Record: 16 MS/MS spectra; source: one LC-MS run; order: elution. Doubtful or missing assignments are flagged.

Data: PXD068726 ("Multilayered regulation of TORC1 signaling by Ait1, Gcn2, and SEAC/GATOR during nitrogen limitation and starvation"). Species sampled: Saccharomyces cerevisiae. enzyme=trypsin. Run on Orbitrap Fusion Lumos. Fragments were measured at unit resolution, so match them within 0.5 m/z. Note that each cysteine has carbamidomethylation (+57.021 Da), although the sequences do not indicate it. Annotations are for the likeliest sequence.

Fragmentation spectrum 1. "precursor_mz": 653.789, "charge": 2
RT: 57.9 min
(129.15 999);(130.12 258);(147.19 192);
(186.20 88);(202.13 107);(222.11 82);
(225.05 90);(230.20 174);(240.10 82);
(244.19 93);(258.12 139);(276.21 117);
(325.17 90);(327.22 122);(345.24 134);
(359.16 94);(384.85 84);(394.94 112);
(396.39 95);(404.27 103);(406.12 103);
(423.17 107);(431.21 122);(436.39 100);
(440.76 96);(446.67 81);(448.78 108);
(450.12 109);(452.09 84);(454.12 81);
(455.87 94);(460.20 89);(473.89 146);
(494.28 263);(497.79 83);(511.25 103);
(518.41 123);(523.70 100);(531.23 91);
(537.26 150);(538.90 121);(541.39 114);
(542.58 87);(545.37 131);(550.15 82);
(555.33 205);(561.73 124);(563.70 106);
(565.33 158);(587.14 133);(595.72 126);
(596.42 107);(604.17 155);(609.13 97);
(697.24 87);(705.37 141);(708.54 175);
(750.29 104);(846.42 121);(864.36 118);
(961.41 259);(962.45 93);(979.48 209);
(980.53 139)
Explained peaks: 147.19 y1; 276.21 y2; 423.17 y3; 494.28 y4; 708.54 y6; 962.45 y8; 230.20 b2; 345.24 b3; 129.15 y1-H2O; 979.48 y9-H3PO4; 327.22 b3-H2O; 202.13 a2; 980.53 y9-H3PO4 13C
Top candidate: TKDS(+79.97)SVDAFEK, probability 65% / TKDSS(+79.97)VDAFEK, probability 35%
The site of the modification is ambiguous.
Species: Saccharomyces cerevisiae

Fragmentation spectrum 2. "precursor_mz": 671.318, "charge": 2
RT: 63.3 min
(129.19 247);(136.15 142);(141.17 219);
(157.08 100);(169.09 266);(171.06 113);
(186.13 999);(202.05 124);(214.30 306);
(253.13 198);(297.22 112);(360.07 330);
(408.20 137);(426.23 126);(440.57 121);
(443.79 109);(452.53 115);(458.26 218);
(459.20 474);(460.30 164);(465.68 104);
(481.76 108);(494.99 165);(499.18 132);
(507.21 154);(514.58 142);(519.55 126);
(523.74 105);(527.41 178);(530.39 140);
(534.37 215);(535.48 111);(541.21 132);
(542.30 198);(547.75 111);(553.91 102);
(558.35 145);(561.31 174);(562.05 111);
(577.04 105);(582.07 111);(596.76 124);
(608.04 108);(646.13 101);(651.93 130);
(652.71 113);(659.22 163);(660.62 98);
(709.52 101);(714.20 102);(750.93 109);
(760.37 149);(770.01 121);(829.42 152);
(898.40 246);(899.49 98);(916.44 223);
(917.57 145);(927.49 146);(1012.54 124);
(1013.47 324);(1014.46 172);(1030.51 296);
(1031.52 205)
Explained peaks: 360.07 y3; 459.20 y4; 558.35 y5; 659.22 y6; 760.37 y7; 927.49 y8; 214.30 b2; 582.07 b5; 157.08 y1-H2O; 541.21 y5-NH3; 829.42 y8-H3PO4; 916.44 y9-H3PO4; 1030.51 y10-H3PO4; 186.13 a2; 460.30 y4 13C; 917.57 y9-H3PO4 13C; 1031.52 y10-H3PO4 13C
Top candidate: NVNSS(+79.97)TTVVNAR, probability 85% / NVNS(+79.97)STTVVNAR, probability 5% / NVNSST(+79.97)TVVNAR, probability 5%
The site of the modification is ambiguous.
Chemical formula: C50H89N18O23P; Monoisotopic mass: 1340.6086 Da; Species: Saccharomyces cerevisiae

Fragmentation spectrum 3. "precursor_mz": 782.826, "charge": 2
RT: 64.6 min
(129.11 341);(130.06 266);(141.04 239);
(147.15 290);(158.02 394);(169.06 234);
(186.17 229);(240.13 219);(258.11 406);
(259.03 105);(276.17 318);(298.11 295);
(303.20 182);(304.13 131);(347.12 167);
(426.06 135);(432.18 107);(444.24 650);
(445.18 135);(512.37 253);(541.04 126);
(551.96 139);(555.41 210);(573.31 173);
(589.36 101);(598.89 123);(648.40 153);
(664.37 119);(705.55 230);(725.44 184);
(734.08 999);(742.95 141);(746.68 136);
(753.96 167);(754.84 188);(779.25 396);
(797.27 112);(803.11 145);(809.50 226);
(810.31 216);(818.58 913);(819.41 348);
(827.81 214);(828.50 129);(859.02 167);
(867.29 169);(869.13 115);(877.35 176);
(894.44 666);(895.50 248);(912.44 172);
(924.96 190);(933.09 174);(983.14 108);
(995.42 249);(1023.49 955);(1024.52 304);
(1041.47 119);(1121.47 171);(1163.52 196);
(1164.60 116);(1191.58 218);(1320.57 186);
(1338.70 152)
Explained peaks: 147.15 y1; 347.12 y3; 444.24 y4; 573.31 y5; 803.11 y7; 432.18 b3; 877.35 b6; 1121.47 b8; 258.11 y2-H2O; 1163.52 y10-H3PO4; 664.37 b5-H3PO4; 779.25 b6-H3PO4; 894.44 b7-H3PO4; 1023.49 b8-H3PO4; 512.37 b8-H3PO4++; 1191.58 b10-H3PO4; 1320.57 b11-H3PO4; 129.11 a1; 276.17 y2 or a2; 734.08 parent-H3PO4++; 445.18 y4 13C; 895.50 b7-H3PO4 13C; 1024.52 b8-H3PO4 13C; 1164.60 y10-H3PO4 13C
Top candidate: RFQYS(+79.97)DDEPAEK, probability 99%
Chemical formula: C64H94N17O27P; Monoisotopic mass: 1563.6243 Da; Species: Saccharomyces cerevisiae

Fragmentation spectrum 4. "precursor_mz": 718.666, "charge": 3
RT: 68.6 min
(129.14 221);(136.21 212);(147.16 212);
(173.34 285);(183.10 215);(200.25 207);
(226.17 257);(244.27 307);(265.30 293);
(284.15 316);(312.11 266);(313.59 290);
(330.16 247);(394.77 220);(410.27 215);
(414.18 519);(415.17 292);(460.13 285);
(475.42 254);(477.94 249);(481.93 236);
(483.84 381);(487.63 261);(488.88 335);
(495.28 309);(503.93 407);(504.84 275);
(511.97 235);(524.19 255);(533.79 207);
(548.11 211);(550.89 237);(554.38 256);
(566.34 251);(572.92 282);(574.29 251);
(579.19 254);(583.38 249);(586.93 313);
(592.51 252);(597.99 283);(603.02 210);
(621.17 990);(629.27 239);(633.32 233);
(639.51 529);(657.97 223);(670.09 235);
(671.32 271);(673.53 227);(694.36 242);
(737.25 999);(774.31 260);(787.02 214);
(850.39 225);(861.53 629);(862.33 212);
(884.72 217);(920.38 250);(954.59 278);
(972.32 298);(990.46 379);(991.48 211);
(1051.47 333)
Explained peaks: 147.16 y1; 284.15 y2; 265.30 y5++; 774.31 y8; 861.53 y9; 990.46 y10; 244.27 b2; 737.25 b6; 850.39 b7; 1051.47 b9; 226.17 b2-H2O; 414.18 b4-H3PO4; 920.38 b8-NH3; 533.79 b10-H3PO4++; 129.14 a1 or y1-H2O; 991.48 y10 13C
Top candidate: RSST(+79.97)PQISNIESTGSGGMHK, probability 50% / RSS(+79.97)TPQISNIESTGSGGMHK, probability 25% / RS(+79.97)STPQISNIESTGSGGMHK, probability 20%
The site of the modification is ambiguous.

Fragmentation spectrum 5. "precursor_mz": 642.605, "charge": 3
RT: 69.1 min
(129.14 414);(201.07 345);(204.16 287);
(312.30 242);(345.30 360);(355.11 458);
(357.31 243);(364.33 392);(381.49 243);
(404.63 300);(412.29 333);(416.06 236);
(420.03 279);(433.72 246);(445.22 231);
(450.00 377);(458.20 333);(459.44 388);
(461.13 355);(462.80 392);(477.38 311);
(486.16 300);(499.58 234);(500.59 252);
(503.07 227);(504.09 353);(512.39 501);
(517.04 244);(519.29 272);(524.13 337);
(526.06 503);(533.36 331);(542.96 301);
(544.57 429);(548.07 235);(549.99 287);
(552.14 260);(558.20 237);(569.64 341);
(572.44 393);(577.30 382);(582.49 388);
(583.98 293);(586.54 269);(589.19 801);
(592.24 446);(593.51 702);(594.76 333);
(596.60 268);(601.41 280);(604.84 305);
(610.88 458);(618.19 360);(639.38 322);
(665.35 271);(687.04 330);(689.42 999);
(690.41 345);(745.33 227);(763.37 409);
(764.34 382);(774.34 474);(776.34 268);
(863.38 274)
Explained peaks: 461.13 y4; 592.24 y5; 689.42 y6; 776.34 y7; 863.38 y8; 524.13 y10++; 458.20 b4; 763.37 b15-H3PO4++; 129.14 a1; 690.41 y6 13C
Top candidate: RLSTS(+79.97)SS(+79.97)PSSSPMSAQR, probability 30% / RLSTSS(+79.97)S(+79.97)PSSSPMSAQR, probability 25% / RLSTS(+79.97)S(+79.97)SPSSSPMSAQR, probability 10% / RLSTSSS(+79.97)PS(+79.97)SSPMSAQR, probability 10% / none of these, probability 25%
The site of the modification is ambiguous.

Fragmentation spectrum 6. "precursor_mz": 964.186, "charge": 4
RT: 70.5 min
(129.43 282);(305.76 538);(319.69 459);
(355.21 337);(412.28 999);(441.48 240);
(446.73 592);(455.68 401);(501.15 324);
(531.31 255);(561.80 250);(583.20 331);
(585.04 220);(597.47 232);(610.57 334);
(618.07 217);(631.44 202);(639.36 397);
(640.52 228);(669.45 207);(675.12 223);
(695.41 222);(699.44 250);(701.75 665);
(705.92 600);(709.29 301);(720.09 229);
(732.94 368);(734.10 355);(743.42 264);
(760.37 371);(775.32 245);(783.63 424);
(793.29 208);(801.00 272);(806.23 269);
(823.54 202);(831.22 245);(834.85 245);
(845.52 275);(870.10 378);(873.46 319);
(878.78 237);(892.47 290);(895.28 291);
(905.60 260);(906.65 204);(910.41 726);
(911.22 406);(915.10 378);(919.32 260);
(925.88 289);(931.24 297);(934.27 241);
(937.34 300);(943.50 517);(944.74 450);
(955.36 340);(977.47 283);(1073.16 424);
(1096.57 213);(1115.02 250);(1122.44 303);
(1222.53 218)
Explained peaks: 531.31 y4; 760.37 y6; 873.46 y7; 793.29 y13++; 1222.53 y22++; 501.15 b5; 319.69 b6++; 709.29 b7; 355.21 b7++; 823.54 b8; 412.28 b8++; 910.41 b9; 455.68 b9++; 561.80 b11++; 705.92 b14++; 834.85 b17++; 743.42 y6-NH3; 892.47 b9-H2O; 806.23 b16++ or b8-NH3; 1073.16 y30+++ or y20-H3PO4++; 1122.44 b11 or y20++; 911.22 b9 13C
Top candidate: RAEGSHANSPDSSNSNGTTPISTKDSSS(+79.97)QLDNELNR, probability 25% / RAEGSHANSPDSSNSNGTTPISTKDSS(+79.97)SQLDNELNR, probability 20% / RAEGSHANSPDSSNSNGTTPISTKDS(+79.97)SSQLDNELNR, probability 15% / RAEGSHANSPDSSNSNGTT(+79.97)PISTKDSSSQLDNELNR, probability 10% / none of these, probability 30%
The site of the modification is ambiguous.

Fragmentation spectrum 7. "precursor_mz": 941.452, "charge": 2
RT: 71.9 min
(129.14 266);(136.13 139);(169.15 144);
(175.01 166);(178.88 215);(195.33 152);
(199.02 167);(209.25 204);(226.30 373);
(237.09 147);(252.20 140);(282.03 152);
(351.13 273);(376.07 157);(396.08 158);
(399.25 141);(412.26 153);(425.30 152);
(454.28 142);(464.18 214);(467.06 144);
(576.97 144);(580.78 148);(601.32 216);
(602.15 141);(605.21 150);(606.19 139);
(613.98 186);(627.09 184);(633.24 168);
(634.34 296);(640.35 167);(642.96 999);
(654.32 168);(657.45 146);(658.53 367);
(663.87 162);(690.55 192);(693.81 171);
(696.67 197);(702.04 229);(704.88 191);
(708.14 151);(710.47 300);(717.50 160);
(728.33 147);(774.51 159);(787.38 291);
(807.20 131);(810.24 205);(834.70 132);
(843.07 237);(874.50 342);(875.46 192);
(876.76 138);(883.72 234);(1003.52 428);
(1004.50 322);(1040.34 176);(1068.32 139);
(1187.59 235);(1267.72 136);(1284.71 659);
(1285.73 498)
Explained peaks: 601.32 y5; 658.53 y6; 787.38 y7; 874.50 y8; 1003.52 y9; 1187.59 y11; 1284.71 y12; 642.96 y12++; 129.14 y1-H2O; 640.35 y6-H2O; 399.25 b4-H2O; 875.46 y8 13C; 1004.50 y9 13C; 1285.73 y12 13C
Top candidate: LSSET(+79.97)PALESEGPQTKK, probability 35% / LS(+79.97)SETPALESEGPQTKK, probability 30% / LSS(+79.97)ETPALESEGPQTKK, probability 30%
The site of the modification is ambiguous.
Species: Saccharomyces cerevisiae

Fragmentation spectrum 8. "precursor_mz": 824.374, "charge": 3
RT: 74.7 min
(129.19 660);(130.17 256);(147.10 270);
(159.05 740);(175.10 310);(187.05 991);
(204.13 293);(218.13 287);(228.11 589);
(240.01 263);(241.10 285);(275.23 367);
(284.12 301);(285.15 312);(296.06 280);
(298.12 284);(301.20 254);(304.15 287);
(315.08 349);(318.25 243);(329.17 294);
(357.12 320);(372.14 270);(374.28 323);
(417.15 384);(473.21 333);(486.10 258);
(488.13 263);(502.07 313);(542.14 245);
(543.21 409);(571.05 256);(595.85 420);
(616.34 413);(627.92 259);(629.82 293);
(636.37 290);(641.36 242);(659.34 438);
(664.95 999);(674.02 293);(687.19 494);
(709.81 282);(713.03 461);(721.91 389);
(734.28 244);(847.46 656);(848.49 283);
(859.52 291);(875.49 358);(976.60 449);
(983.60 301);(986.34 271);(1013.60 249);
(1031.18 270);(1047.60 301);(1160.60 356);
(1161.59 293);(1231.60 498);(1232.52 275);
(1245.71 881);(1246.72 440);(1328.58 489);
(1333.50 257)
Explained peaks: 147.10 y1; 275.23 y2; 374.28 y3; 473.21 y4; 659.34 y6; 875.49 y8; 1047.60 y10; 1245.71 y12; 986.34 y18++; 187.05 b2; 315.08 b3; 372.14 b4; 713.03 b13++; 129.19 y1-H2O; 641.36 y6-H2O; 664.95 y13-H3PO4++; 721.91 y14-H3PO4++; 298.12 b3-NH3; 159.05 a2; 1246.72 y12 13C
Top candidate: DAQGEESTINT(+79.97)PTGDESGEVVKK, probability 90%
Chemical formula: C97H160N27O46P; Monoisotopic mass: 2470.0748 Da; Species: Saccharomyces cerevisiae

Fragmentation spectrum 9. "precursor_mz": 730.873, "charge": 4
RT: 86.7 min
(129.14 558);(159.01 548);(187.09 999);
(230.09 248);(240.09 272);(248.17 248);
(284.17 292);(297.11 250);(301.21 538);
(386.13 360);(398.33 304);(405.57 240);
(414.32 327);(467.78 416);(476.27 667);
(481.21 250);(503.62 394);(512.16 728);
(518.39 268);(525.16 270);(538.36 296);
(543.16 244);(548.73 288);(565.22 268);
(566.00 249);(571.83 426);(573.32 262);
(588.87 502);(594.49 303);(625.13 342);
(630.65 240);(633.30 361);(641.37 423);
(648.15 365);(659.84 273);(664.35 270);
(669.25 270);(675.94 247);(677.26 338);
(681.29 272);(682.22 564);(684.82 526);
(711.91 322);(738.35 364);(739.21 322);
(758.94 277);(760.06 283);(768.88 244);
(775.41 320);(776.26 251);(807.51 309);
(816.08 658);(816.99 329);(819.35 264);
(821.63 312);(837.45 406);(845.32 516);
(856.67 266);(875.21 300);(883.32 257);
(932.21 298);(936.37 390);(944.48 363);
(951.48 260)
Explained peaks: 248.17 y2; 677.26 y6; 187.09 b2; 301.21 b3; 414.32 b4; 738.35 b7; 837.45 b8; 951.48 b9; 476.27 b9++; 768.88 b15++; 230.09 y2-H2O; 944.48 y9-H3PO4; 758.94 y14-H3PO4++; 525.16 b5-NH3; 819.35 b8-H2O; 159.01 a2
Top candidate: DANIKPVVNAAVNDNQSKVS(+79.97)VATEQTK, probability 65% / DANIKPVVNAAVNDNQSKVSVAT(+79.97)EQTK, probability 15% / DANIKPVVNAAVNDNQS(+79.97)KVSVATEQTK, probability 10% / DANIKPVVNAAVNDNQSKVSVATEQT(+79.97)K, probability 5%
The site of the modification is ambiguous.
Species: Saccharomyces cerevisiae

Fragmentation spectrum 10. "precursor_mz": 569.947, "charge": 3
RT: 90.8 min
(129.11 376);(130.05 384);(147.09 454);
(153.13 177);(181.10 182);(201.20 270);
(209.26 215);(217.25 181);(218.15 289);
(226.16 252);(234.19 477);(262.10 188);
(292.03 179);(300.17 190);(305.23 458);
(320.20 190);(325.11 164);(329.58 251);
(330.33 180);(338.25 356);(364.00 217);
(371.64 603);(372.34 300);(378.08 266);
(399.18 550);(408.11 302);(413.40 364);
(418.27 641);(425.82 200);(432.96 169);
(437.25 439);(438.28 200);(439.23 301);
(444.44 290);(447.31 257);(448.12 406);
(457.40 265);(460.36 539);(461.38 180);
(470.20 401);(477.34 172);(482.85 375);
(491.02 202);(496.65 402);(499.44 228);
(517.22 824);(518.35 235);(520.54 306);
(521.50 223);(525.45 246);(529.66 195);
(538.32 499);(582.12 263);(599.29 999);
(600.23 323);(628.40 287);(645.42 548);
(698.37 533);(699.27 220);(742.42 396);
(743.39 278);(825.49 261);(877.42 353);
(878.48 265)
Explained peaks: 147.09 y1; 218.15 y2; 305.23 y3; 153.13 y3++; 418.27 y4; 517.22 y5; 645.42 y6; 742.42 y7; 371.64 y7++; 262.10 b2; 399.18 b3; 470.20 b4; 599.29 b5; 300.17 b5++; 698.37 b6; 129.11 y1-H2O; 628.40 y6-NH3; 825.49 y8-H3PO4; 413.40 y8-H3PO4++; 234.19 a2; 518.35 y5 13C; 600.23 b5 13C; 699.27 b6 13C
Top candidate: NFHAEVST(+79.97)PQVLSAK, probability 75% / NFHAEVS(+79.97)TPQVLSAK, probability 20%
The site of the modification is ambiguous.
Species: Saccharomyces cerevisiae

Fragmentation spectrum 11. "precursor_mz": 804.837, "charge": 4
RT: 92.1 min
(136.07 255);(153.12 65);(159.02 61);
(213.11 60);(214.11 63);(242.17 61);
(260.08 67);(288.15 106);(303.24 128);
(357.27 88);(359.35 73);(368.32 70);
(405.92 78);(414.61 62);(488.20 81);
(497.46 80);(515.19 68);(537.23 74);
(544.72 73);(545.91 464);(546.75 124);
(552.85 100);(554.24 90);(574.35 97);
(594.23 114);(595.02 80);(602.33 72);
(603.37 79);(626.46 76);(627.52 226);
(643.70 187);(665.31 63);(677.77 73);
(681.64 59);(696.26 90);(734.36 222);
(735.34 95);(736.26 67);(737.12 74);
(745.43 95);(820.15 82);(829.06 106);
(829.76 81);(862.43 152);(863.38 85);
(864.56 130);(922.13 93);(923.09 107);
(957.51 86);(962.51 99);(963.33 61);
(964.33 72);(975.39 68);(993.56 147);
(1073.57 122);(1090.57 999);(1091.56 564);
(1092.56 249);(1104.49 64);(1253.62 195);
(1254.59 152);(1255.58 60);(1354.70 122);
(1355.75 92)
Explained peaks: 303.24 y2; 574.35 y5; 734.36 y6; 862.43 y7; 993.56 y8; 497.46 y8++; 1090.57 y9; 545.91 y9++; 1253.62 y10; 627.52 y10++; 1354.70 y11; 677.77 y11++; 829.06 y15++; 864.56 y16++; 922.13 y17++; 957.51 y18++; 537.23 b8++; 745.43 b12++; 1073.57 y9-NH3; 820.15 y15-H2O++; 414.61 b7-H3PO4++; 975.39 b8-H3PO4; 488.20 b8-H3PO4++; 1104.49 b9-H3PO4; 552.85 b9-H3PO4++; 603.37 b10-H3PO4++; 696.26 b12-H3PO4++; 136.07 imm Y; 735.34 y6 13C; 863.38 y7 13C; 1091.56 y9 13C; 1254.59 y10 13C; 1355.75 y11 13C
Top candidate: M(+15.99)S(+79.97)DEEHTFETADAGSSATYPMQCSALRK, probability 70% / M(+15.99)SDEEHT(+79.97)FETADAGSSATYPMQCSALRK, probability 30%
The site of the modification is ambiguous.
Species: Saccharomyces cerevisiae

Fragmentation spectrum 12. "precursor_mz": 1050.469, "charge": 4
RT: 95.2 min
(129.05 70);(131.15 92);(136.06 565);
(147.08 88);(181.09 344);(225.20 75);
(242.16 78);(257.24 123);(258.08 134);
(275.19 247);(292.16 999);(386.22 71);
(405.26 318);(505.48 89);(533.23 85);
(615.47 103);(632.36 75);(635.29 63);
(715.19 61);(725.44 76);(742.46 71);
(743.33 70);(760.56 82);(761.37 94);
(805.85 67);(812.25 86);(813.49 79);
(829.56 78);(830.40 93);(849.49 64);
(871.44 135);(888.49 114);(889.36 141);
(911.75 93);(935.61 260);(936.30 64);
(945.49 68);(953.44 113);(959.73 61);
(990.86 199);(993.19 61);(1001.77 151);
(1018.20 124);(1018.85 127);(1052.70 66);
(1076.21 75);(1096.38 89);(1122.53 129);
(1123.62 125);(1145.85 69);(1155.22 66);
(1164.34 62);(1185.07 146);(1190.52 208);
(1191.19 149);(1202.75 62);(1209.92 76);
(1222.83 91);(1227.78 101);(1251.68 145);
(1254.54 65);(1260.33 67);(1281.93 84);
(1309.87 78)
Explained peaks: 147.08 y1; 275.19 y2; 632.36 y5; 760.56 y6; 888.49 y7; 1122.53 y9; 1251.68 y10; 292.16 b2; 405.26 b3; 533.23 b4; 889.36 b14++; 953.44 b15++; 1096.38 b18++; 1309.87 b22++; 257.24 y2-H2O; 386.22 y3-NH3; 871.44 y7-NH3; 136.06 imm Y
Top candidate: YQLQPDDSHYDEEREASKLDPTS(+79.97)YEAYQQQTQQK, probability 30% / YQLQPDDSHYDEEREASKLDPT(+79.97)SYEAYQQQTQQK, probability 25% / YQLQPDDSHYDEEREAS(+79.97)KLDPTSYEAYQQQTQQK, probability 15% / YQLQPDDS(+79.97)HYDEEREASKLDPTSYEAYQQQTQQK, probability 5% / none of these, probability 25%
The site of the modification is ambiguous.

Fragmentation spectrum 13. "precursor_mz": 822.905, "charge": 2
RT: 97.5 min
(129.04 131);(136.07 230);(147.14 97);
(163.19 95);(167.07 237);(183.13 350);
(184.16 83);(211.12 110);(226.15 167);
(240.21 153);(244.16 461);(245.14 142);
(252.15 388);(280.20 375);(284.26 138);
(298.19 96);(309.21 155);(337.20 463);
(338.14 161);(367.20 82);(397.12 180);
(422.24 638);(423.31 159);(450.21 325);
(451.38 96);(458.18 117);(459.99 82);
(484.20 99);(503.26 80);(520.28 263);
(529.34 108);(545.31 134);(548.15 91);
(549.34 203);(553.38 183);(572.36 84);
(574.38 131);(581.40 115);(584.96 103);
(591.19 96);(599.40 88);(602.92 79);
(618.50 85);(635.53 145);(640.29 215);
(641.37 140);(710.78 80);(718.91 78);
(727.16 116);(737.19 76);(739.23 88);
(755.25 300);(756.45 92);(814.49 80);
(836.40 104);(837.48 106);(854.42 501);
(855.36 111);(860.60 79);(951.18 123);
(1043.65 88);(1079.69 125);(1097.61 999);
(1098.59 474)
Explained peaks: 147.14 y1; 244.16 y2; 640.29 y6; 727.16 y7; 1097.61 y11; 549.34 y11++; 548.15 b5; 129.04 y1-H2O; 226.15 y2-H2O; 240.21 b3-H3PO4; 337.20 b4-H3PO4; 450.21 b5-H3PO4; 520.28 a5; 451.38 b5-H3PO4 13C; 1098.59 y11 13C
Top candidate: LGS(+79.97)PIPGESSPAEVPK, probability 99%
Chemical formula: C69H114N17O27P; Monoisotopic mass: 1643.7808 Da; Species: Saccharomyces cerevisiae

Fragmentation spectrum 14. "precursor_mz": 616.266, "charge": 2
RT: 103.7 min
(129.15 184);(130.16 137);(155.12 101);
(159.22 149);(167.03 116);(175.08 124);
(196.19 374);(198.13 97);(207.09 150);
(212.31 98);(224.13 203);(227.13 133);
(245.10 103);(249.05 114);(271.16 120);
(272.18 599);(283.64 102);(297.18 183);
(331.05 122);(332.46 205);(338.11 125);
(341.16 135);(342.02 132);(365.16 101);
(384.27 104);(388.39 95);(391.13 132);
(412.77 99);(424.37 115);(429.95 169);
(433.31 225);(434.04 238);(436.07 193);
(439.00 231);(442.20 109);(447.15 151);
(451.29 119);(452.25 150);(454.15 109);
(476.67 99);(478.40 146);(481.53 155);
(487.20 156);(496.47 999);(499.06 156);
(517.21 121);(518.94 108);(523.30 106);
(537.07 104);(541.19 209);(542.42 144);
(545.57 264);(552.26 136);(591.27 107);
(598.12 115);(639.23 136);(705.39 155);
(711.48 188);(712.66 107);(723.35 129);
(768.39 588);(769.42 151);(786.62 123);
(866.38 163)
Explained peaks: 175.08 y1; 272.18 y2; 439.00 y3; 552.26 y4; 639.23 y5; 866.38 y8; 341.16 y3-H3PO4; 454.15 y4-H3PO4; 541.19 y5-H3PO4; 711.48 y7-H3PO4; 768.39 y8-H3PO4; 338.11 a3; 712.66 y7-H3PO4 13C; 769.42 y8-H3PO4 13C
Top candidate: TS(+79.97)PGGLSIS(+79.97)PR, probability 65% / T(+79.97)SPGGLSIS(+79.97)PR, probability 30%
The site of the modification is ambiguous.
Species: Saccharomyces cerevisiae

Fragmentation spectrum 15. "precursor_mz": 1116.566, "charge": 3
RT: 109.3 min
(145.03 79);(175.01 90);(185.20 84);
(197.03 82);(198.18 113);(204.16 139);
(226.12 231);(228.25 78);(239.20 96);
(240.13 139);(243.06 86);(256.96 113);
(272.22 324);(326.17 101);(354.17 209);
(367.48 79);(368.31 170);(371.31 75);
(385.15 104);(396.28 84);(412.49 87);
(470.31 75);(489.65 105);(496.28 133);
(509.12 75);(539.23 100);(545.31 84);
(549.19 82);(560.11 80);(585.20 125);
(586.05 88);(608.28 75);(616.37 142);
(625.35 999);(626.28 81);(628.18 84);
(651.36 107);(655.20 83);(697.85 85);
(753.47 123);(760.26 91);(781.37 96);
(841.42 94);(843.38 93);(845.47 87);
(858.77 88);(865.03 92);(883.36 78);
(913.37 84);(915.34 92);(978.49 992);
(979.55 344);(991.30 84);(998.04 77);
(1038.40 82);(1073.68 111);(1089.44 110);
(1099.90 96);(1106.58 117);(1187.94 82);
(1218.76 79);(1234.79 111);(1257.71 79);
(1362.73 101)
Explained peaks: 272.22 y2; 625.35 y5; 753.47 y6; 978.49 y8; 1106.58 y9; 1362.73 y11; 998.04 y16++; 845.47 b8; 608.28 y5-NH3; 198.18 b2-H2O; 326.17 b3-H2O; 626.28 y5 13C; 979.55 y8 13C
Top candidate: NTQPVASFNPSLPTFQQQQQQPQQPQQPR, probability 90%
Chemical formula: C145H223N45O47; Monoisotopic mass: 3346.6443 Da; Species: Saccharomyces cerevisiae

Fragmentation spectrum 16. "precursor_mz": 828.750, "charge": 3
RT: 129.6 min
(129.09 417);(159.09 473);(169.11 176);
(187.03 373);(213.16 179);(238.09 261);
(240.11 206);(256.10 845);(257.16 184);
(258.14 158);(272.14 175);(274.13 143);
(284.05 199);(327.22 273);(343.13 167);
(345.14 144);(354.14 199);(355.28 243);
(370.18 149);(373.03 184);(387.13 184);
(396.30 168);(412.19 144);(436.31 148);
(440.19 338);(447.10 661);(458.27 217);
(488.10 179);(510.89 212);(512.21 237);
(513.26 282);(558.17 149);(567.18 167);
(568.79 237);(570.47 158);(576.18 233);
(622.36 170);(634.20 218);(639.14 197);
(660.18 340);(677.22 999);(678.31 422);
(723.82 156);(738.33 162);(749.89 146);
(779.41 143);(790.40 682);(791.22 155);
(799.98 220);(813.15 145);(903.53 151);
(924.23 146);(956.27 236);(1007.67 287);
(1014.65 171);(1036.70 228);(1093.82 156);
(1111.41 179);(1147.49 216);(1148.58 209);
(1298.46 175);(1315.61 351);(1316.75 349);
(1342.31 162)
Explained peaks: 447.10 y4; 576.18 y5; 677.22 y6; 790.40 y7; 903.53 y8; 1147.49 y10; 799.98 y14++; 956.27 y17++; 187.03 b2; 274.13 b3; 129.09 y1-H2O; 558.17 y5-H2O; 1315.61 y12-H3PO4; 1007.67 y19-H3PO4++; 169.11 b2-H2O; 256.10 b3-H2O; 159.09 a2; 345.14 a4; 458.27 a5; 373.03 b4 or y3-NH3; 660.18 y6-NH3 or b13-H2O++; 678.31 y6 13C; 791.22 y7 13C; 1316.75 y12-H3PO4 13C
Top candidate: VSSVLSALEGKS(+79.97)VDELITEGNEK, probability 90% / VSSVLS(+79.97)ALEGKSVDELITEGNEK, probability 10%
The site of the modification is ambiguous.
Chemical formula: C102H175N26O43P; Monoisotopic mass: 2483.2044 Da; Species: Saccharomyces cerevisiae